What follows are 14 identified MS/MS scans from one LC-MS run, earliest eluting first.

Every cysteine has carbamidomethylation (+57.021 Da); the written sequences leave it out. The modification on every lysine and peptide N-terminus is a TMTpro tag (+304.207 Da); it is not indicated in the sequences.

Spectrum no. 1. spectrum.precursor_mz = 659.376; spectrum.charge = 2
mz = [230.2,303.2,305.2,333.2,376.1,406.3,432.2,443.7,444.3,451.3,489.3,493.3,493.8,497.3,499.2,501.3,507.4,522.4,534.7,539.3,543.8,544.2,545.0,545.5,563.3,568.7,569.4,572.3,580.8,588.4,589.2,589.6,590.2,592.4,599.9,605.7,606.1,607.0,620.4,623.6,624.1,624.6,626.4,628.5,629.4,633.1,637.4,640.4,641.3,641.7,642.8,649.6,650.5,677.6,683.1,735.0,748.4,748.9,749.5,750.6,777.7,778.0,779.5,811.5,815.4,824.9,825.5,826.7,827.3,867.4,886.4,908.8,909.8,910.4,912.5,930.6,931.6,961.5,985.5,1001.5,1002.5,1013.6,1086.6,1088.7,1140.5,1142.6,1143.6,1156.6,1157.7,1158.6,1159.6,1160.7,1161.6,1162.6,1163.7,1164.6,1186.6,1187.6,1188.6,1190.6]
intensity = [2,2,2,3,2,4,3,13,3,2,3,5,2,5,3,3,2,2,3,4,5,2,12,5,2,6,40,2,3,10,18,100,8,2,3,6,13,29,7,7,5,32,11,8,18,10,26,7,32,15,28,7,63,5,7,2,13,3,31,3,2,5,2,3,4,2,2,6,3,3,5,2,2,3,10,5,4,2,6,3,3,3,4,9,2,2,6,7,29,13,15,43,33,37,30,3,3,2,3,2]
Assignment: TTLEHVTGR
Estimated confidence: near certain
Alternative assignments: none
Order not shown by the fragments: none
Fragment annotation: p-H2O^2+ at 650.5, y5 at 569.4, b4 at 749.5, b5^2+ at 443.7, y8 at 912.5, b3 at 620.4, b8 at 1143.6, b6 at 985.5, b5 at 886.4, b1 at 406.3, b7 at 1086.6, y3 at 333.2, b2-H2O at 489.3, y7 at 811.5, y4 at 432.2, b4 M+1 at 750.6, a3 at 592.4, b2 at 507.4

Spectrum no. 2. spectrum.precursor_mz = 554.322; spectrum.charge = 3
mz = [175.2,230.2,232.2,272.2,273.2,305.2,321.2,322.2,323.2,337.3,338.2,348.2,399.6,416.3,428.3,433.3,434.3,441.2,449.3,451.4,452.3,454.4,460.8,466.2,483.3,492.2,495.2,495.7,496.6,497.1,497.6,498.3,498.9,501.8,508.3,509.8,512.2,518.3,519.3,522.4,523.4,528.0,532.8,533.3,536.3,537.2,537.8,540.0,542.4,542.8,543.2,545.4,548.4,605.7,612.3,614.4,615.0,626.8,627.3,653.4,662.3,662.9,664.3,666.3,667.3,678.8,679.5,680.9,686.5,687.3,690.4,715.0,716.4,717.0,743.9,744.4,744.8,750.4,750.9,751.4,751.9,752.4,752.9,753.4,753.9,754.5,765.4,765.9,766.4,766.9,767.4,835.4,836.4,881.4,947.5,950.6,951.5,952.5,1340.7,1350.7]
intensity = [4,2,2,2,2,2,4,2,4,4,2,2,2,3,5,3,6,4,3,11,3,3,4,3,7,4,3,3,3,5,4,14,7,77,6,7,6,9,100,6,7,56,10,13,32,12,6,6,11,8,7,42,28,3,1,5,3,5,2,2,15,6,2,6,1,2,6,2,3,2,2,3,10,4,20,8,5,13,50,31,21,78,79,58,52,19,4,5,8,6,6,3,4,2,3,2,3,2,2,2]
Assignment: EKEISGAYR
Estimated confidence: very likely
Alternative assignments: none
Order not shown by the fragments: K2-E3, I4-S5, G6-A7
Fragment annotation: p-H2O^3+ at 548.4, b8^2+ at 743.9, b7^2+ at 662.3, b3^2+ at 498.3, y6 at 666.3, b1 at 434.3, y8^2+ at 614.4, y2-NH3 at 321.2, y1 at 175.2, y4 at 466.2, y6 M+1 at 667.3

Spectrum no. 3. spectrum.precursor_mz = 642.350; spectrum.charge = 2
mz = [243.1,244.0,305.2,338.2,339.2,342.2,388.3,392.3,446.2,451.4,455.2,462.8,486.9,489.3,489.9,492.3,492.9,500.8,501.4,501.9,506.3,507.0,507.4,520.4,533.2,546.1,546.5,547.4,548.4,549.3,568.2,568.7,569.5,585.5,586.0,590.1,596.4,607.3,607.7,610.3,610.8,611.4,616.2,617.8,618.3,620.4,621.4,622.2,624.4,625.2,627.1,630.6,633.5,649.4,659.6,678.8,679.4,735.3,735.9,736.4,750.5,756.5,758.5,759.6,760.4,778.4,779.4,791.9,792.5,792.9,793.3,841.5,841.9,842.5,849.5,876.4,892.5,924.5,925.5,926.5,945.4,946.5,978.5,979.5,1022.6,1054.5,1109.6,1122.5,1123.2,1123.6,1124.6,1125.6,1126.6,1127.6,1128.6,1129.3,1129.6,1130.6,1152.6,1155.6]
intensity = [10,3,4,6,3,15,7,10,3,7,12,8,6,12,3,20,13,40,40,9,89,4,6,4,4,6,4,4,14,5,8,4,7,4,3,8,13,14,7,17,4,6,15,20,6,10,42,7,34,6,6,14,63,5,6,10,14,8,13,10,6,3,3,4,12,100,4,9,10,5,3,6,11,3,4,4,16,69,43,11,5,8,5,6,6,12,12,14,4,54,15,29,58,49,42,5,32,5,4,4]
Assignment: SGVTEPFSR
Estimated confidence: very likely
Alternative assignments: none
Order not shown by the fragments: G2-V3, P6-F7
Fragment annotation: b5 at 778.4, y4 at 506.3, p-H2O^2+ at 633.5, y8 at 892.5, b3 at 548.4, y4-NH3 at 489.3, b5-H2O at 760.4, b8 at 1109.6, y6 at 736.4, b1 at 392.3, b7 at 1022.6, y5-NH3 at 618.3, b3 M+1 at 549.3, b4 at 649.4, b5 M+1 at 779.4, a3 at 520.4

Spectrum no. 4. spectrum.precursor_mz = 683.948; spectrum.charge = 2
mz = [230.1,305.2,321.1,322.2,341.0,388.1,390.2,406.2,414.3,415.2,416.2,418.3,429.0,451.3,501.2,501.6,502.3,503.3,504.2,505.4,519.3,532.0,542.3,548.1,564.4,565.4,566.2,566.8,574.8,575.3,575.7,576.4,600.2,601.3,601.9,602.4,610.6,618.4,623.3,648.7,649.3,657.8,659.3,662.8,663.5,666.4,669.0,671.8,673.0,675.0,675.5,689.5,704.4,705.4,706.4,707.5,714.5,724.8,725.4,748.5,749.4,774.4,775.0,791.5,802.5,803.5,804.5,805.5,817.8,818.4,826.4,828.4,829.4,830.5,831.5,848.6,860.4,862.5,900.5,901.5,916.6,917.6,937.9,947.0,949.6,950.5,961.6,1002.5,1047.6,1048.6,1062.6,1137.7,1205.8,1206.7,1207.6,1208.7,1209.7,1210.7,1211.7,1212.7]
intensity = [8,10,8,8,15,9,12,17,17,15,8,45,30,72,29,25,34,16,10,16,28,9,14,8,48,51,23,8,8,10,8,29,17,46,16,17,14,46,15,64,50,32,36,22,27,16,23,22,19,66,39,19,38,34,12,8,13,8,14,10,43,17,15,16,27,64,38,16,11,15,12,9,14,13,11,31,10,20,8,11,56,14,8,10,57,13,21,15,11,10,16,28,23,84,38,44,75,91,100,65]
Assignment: LSAQVIK
Estimated confidence: near certain
Alternative assignments: none
Order not shown by the fragments: none
Fragment annotation: y1 at 451.3, p-H2O^2+ at 675.0, b5 at 803.5, y6 at 949.6, b6 at 916.6, y2 at 564.4, b1 at 418.3, b4 at 704.4, b5 M+1 at 804.5, b3 at 576.4, y3 at 663.5, y5 at 862.5, b2 at 505.4, y4 at 791.5, b6 M+1 at 917.6, y6 M+1 at 950.5, a1 at 390.2

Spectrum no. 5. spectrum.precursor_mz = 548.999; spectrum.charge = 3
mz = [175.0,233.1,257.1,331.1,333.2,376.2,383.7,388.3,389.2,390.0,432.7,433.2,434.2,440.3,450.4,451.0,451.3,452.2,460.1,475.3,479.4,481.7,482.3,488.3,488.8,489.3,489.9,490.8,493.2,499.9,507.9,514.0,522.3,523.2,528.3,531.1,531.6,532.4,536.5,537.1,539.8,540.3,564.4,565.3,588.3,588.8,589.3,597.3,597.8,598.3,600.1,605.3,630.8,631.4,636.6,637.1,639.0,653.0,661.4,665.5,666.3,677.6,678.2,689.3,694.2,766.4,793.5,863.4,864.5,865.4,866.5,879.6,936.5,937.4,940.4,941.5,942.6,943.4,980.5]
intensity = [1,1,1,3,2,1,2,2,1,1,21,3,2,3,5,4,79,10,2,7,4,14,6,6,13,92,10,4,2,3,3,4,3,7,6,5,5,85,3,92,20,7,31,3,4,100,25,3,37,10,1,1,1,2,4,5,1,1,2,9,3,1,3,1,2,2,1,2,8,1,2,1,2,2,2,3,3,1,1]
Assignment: TPFGATTTIK
Estimated confidence: near certain
Alternative assignments: none
Order not shown by the fragments: T1-T6
Fragment annotation: b9-H2O^2+ at 588.8, y7-H2O^2+ at 489.3, b8-H2O^2+ at 532.4, y1 at 451.3, b9^2+ at 597.8, y2 at 564.4, b7-H2O^2+ at 481.7, y1 M+1 at 452.2, y3 at 665.5, a2 at 475.3, y2 M+1 at 565.3, b6^2+ at 440.3, y3 M+1 at 666.3

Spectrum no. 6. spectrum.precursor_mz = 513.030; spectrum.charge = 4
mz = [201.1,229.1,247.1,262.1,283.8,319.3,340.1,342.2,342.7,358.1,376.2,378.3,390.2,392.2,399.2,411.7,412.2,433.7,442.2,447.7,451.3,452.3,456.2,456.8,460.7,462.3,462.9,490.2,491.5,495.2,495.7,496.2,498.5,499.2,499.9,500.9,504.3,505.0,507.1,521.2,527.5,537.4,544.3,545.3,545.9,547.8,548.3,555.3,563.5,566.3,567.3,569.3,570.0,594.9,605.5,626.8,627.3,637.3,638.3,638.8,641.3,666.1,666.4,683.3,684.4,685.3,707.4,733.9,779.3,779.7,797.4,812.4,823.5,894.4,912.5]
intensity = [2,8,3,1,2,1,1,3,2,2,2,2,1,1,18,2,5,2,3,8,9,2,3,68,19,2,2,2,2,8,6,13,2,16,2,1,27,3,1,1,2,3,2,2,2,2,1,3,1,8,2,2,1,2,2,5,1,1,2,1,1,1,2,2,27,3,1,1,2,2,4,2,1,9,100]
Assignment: SYEIDLTTANADK
Estimated confidence: near certain
Alternative assignments: none
Order not shown by the fragments: S1-Y2, L6-T8, N10-A11
Fragment annotation: b5 at 912.5, b5^2+ at 456.8, b3 at 684.4, b4^2+ at 399.2, b5-H2O at 894.4, y1 at 451.3, y2 at 566.3, y9^2+ at 626.8, b4 at 797.4, b2-H2O at 537.4, b2 at 555.3, b3 M+1 at 685.3, y5^2+ at 411.7, y2 M+1 at 567.3, y1 M+1 at 452.3, y4^2+ at 376.2, b4-H2O at 779.3, y8^2+ at 569.3

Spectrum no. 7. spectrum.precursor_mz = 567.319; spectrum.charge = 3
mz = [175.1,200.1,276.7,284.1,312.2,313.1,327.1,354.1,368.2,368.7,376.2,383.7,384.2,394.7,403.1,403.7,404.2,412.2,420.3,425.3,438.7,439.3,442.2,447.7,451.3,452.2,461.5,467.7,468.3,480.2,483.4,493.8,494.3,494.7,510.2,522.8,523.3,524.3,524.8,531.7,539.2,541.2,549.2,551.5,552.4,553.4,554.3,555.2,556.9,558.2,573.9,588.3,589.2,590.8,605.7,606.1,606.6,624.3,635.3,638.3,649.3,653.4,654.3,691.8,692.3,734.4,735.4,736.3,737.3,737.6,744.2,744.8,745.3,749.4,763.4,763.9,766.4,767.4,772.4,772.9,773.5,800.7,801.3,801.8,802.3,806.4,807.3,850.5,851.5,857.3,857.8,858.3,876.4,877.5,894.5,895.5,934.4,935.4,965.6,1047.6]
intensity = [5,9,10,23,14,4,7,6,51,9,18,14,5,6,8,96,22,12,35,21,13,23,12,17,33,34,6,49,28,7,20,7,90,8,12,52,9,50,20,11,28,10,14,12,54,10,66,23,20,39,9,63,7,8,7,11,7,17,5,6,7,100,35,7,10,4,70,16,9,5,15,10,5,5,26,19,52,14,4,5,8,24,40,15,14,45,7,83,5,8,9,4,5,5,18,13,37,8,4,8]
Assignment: APDFAQLVEIHR
Estimated confidence: near certain
Alternative assignments: none
Order not shown by the fragments: P2-D3
Fragment annotation: y5 at 653.4, b4 at 735.4, y4 at 554.3, b3 at 588.3, y6 at 766.4, b7^2+ at 524.3, b6^2+ at 467.7, b5 at 806.4, b6 at 934.4, y5 M+1 at 654.3, b11^2+ at 763.4, y4 M+1 at 555.2, y3 at 425.3, y9^2+ at 556.9, y8^2+ at 483.4, y7 at 894.5, b1 at 376.2, y7^2+ at 447.7, b4 M+1 at 736.3, y6 M+1 at 767.4, y6^2+ at 383.7, y2 at 312.2, y7 M+1 at 895.5, b8^2+ at 573.9, b6 M+1 at 935.4, b7 at 1047.6, b5 M+1 at 807.3, b3 M+1 at 589.2, b9^2+ at 638.3, y5-H2O at 635.3, y1 at 175.1, y8 at 965.6

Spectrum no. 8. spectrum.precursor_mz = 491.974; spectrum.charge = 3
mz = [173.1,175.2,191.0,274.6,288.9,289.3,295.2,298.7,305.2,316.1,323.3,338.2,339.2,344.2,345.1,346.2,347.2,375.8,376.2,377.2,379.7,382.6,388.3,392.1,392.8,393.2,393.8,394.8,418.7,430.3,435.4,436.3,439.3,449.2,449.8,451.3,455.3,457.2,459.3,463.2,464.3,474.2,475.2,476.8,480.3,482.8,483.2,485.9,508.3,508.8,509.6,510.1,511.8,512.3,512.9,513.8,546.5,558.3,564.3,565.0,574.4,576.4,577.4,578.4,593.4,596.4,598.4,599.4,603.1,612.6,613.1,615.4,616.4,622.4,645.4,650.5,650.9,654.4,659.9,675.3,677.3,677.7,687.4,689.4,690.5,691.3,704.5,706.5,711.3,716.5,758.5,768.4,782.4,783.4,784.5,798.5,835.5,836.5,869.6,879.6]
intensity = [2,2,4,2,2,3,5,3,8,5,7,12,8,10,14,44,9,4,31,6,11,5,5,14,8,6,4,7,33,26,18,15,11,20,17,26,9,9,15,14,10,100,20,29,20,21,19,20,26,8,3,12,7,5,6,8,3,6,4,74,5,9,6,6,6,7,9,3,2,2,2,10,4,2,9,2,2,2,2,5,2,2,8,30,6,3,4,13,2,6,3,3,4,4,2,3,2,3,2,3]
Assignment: LQVLTGVLGNR
Estimated confidence: very likely
Alternative assignments: none
Order not shown by the fragments: L1-V3, N10-R11
Fragment annotation: b8^2+ at 565.0, y3 at 346.2, b7^2+ at 508.3, b5^2+ at 430.3, b6-H2O^2+ at 449.8, y4 at 459.3, y6 at 615.4, b3 at 645.4, y7 at 716.5, y5 at 558.3, y6 M+1 at 616.4, b4 at 758.5, y2 at 289.3

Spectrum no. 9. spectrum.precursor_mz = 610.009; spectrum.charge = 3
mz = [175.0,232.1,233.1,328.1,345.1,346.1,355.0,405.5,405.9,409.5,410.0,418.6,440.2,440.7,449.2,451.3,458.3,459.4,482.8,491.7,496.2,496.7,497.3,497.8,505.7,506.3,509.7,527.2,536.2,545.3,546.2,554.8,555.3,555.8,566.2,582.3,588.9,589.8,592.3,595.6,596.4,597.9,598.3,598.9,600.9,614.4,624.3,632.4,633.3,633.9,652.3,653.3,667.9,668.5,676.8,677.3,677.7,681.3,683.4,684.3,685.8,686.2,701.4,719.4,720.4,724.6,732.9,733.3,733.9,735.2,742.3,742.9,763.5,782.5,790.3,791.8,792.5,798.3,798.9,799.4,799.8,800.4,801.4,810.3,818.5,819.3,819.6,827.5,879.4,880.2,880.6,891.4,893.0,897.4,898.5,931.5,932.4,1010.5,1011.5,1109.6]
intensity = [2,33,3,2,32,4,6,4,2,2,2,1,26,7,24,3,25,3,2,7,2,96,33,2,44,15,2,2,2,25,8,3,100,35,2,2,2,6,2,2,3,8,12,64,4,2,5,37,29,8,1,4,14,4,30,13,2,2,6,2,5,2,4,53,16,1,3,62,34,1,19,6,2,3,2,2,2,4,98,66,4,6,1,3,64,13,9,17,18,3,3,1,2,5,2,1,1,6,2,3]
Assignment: GTFAESIVSSSLLGR
Estimated confidence: near certain
Alternative assignments: none
Order not shown by the fragments: F3-A4
Fragment annotation: b8^2+ at 555.3, b13^2+ at 798.9, b7-H2O^2+ at 496.7, y8 at 818.5, b9^2+ at 598.9, y7 at 719.4, b7^2+ at 505.7, y6 at 632.4, y14^2+ at 733.9, y2 at 232.1, y3 at 345.1, b11-H2O^2+ at 676.8, y4 at 458.3, y5 at 545.3, b6^2+ at 449.2, b12^2+ at 742.3, b6-H2O at 879.4, b14^2+ at 827.5, y7 M+1 at 720.4, y8 M+1 at 819.3, y5 M+1 at 546.2, b7 at 1010.5, b9-H2O^2+ at 589.8, y13^2+ at 683.4, b6 at 897.4, b11^2+ at 685.8, y7-H2O at 701.4, b5 at 810.3, y4 M+1 at 459.4, b8 at 1109.6, a3 at 582.3, b6 M+1 at 898.5, b3-H2O at 592.3, b4 at 681.3, b7 M+1 at 1011.5, y9 at 931.5

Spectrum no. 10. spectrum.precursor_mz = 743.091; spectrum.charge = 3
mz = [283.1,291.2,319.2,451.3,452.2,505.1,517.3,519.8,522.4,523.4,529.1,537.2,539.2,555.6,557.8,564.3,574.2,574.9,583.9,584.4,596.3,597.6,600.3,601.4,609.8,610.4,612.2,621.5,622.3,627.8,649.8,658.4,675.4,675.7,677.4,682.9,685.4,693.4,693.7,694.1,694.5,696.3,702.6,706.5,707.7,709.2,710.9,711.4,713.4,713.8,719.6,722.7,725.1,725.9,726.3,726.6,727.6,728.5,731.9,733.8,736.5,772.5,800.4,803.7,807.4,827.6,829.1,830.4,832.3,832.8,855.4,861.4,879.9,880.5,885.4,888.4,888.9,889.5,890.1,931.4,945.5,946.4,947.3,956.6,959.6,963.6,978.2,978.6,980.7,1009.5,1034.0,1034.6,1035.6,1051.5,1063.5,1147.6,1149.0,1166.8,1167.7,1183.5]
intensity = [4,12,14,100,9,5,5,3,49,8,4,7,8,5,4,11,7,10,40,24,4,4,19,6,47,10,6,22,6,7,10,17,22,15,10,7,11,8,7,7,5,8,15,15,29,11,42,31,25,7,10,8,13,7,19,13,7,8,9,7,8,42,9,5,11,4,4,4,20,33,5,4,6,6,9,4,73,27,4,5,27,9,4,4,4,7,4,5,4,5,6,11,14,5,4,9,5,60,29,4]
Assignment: SSVTVNLAAAMAADGLK
Estimated confidence: very likely
Alternative assignments: none
Order not shown by the fragments: S1-A8
Fragment annotation: y1 at 451.3, b16^2+ at 888.9, b10^2+ at 609.8, b12^2+ at 710.9, b15^2+ at 832.8, b11^2+ at 675.4, y3 at 621.5, y2 at 564.3, y5 at 807.4, b9 at 1147.6, y1 M+1 at 452.2, b8^2+ at 539.2, y4 at 736.5, y7 at 1009.5

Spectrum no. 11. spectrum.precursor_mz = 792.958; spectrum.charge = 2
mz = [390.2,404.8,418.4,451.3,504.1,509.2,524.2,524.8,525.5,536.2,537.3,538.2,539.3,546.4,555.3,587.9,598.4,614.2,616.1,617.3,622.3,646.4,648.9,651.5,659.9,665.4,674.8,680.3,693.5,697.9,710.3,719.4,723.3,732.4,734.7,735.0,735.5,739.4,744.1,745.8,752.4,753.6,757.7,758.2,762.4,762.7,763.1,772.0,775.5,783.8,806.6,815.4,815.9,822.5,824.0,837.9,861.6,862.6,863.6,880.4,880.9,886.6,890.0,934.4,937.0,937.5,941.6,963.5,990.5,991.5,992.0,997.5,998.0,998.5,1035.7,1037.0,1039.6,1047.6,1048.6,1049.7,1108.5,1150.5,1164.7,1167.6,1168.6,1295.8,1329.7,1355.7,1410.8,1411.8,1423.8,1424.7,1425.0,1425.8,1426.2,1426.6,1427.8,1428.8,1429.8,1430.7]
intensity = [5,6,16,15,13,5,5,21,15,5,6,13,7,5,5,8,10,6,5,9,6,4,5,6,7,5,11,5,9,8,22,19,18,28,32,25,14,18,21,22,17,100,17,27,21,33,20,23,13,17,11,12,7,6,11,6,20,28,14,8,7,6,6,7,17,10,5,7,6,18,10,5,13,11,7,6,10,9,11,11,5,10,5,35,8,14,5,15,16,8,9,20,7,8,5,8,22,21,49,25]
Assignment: IQFIGATFLDR
Estimated confidence: very likely
Alternative assignments: none
Order not shown by the fragments: G5-A6, F8-L9
Fragment annotation: y10 at 1167.6, y7-NH3 at 762.4, p-H2O^2+ at 783.8, b10 at 1410.8, b1 at 418.4, b9 at 1295.8, b4 at 806.6, y9 at 1039.6, b3 at 693.5, b10 M+1 at 1411.8, y10 M+1 at 1168.6, b6 at 934.4, b7 at 1035.7, y5 at 651.5, b8-H2O at 1164.7, b2 at 546.4, a3 at 665.4

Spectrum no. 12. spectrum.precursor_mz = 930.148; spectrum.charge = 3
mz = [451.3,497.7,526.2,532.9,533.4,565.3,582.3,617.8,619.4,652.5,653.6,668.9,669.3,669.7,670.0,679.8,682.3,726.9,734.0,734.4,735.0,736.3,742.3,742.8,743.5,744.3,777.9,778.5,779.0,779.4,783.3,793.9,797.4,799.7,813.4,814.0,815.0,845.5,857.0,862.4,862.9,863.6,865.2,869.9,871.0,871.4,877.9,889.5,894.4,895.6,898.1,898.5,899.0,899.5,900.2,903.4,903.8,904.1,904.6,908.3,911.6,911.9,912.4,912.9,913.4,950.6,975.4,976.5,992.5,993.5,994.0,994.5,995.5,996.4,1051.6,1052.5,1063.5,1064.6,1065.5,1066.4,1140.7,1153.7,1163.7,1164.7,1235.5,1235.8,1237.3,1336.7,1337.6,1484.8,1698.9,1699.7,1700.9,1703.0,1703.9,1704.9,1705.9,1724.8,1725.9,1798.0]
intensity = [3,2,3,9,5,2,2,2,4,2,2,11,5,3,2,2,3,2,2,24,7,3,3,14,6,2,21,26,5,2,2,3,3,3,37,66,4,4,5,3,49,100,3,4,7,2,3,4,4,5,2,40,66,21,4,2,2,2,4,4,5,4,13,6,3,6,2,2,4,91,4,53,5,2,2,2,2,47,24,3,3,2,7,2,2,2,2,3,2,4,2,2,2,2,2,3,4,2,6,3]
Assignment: DDFQQIGEVFAAVAPDESNK
Estimated confidence: very likely
Alternative assignments: none
Order not shown by the fragments: D1-F3, Q4-I6, G7-V9, P15-E17
Fragment annotation: y6 at 993.5, b14^2+ at 899.0, b13^2+ at 862.9, y7 at 1064.6, b12^2+ at 813.4, y7 M+1 at 1065.5, b11^2+ at 777.9, b10^2+ at 742.8, b9^2+ at 668.9, y7^2+ at 532.9, y8 at 1163.7, b3 at 682.3, b9 at 1336.7, y1 at 451.3, b9 M+1 at 1337.6, b13 at 1724.8, y3 at 652.5, b6 at 1051.6, y6-NH3 at 976.5, y2 at 565.3, y8 M+1 at 1164.7

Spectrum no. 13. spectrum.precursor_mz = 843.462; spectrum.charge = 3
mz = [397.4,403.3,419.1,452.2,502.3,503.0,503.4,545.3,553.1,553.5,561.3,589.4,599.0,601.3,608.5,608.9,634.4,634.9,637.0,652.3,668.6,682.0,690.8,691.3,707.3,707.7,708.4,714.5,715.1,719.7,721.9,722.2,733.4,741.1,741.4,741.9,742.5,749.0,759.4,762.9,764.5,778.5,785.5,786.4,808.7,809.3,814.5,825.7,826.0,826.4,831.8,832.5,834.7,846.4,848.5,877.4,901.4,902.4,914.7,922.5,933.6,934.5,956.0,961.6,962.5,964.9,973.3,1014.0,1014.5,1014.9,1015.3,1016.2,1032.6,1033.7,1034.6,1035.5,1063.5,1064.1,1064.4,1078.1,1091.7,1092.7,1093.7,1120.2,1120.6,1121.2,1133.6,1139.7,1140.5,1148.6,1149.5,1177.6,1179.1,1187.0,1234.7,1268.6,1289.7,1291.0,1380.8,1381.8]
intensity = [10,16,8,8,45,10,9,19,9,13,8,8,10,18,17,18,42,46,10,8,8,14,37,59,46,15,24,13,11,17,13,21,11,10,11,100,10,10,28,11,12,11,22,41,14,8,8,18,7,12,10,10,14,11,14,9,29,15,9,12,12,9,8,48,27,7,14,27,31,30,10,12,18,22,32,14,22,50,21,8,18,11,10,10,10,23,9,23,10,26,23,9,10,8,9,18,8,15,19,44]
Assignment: LDTVLSVGSGFGGFQSAVVLDR
Estimated confidence: near certain
Alternative assignments: none
Order not shown by the fragments: L1-T3, G8-F11, F14-Q15, S16-A17
Fragment annotation: b11^2+ at 691.3, y4 at 502.3, b3 at 634.4, y9 at 1034.6, b18^2+ at 1014.5, y7 at 759.4, y11 at 1148.6, y11 M+1 at 1149.5, b19^2+ at 1063.5, b11 at 1380.8, y10 at 1091.7, y5 at 601.3, b7 at 1032.6, y3 at 403.3, y9 M+1 at 1035.5, b6 at 933.6, b4 at 733.4, y7-H2O at 741.4, y10 M+1 at 1092.7, b5 at 846.4, y15^2+ at 749.0, b20^2+ at 1120.2, b6 M+1 at 934.5, b21^2+ at 1177.6, y13-NH3^2+ at 668.6, b17^2+ at 964.9

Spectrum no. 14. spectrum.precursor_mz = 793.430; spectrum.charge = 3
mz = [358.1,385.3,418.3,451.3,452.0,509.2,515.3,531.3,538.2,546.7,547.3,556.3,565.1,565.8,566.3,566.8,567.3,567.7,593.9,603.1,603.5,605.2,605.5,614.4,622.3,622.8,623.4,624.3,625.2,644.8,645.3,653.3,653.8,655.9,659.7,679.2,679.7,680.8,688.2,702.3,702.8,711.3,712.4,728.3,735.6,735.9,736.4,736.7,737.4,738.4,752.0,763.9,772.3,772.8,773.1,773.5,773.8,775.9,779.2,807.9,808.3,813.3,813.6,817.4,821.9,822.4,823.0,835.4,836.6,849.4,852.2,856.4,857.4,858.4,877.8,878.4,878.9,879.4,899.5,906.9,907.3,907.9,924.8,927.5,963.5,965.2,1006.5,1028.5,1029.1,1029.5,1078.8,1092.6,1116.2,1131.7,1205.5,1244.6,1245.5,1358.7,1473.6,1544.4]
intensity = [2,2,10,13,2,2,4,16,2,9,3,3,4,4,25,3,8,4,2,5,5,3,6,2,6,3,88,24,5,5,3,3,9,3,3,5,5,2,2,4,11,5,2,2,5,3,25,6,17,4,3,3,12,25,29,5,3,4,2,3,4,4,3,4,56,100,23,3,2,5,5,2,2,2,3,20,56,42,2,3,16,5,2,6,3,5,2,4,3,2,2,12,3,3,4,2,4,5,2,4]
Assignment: FGFAEATTDLDAVLGDK
Estimated confidence: near certain
Alternative assignments: none
Order not shown by the fragments: F1-G2, F3-E5, T8-D9, L10-A12
Fragment annotation: b13^2+ at 822.4, y3 at 623.4, b14^2+ at 878.9, b12^2+ at 772.8, y4 at 736.4, y2 at 566.3, y3 M+1 at 624.3, b15^2+ at 907.3, y1 at 451.3, y5^2+ at 418.3, b6 at 927.5, b7 at 1028.5, y5 at 835.4, b5 at 856.4, b2 at 509.2, b9 at 1244.6

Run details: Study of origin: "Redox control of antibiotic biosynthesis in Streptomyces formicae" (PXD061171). Sample species: Streptomyces formicae. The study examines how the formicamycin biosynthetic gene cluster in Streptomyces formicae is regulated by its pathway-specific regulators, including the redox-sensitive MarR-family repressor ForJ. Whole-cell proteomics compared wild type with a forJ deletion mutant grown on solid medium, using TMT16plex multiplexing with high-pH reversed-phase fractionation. The sample: material: whole-cell biomass; medium: SFM agar; time: 5 days growth. Digestion was done with trypsin. Acquisition: CID on Orbitrap Eclipse. Expect fragment mass errors of up to 0.5 m/z.